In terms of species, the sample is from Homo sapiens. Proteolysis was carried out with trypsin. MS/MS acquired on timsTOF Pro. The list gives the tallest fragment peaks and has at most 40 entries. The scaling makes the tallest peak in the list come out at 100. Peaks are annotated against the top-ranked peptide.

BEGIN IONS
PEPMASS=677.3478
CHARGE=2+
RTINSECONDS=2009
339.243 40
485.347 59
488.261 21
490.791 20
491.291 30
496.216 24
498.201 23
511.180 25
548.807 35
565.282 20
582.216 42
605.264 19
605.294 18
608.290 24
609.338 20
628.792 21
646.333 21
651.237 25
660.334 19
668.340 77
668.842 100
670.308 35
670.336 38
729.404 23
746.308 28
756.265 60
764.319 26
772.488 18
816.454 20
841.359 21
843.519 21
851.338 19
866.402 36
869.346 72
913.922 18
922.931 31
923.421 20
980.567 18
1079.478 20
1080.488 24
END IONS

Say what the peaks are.
- y4, 485.347
- y6 +C[Propionamide]I, 772.488
- y7 +A, 843.519
- y8 +H, 980.567
- y8++, 490.791
- b4, 511.180
- b5 +A, 582.216
- b6 +C[Propionamide], 756.265
- b7 +I, 869.346
- b9 +PI, 1079.478
- b7-H2O, 851.338
- a7, 841.359
- precursor-H2O++, 668.340
- precursor-NH3++, 668.842
- internal PIK, 339.243
- b9 iso1, 1080.488

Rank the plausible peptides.
EEDHAC[Propionamide]IPIKK
Est. probability: 0.99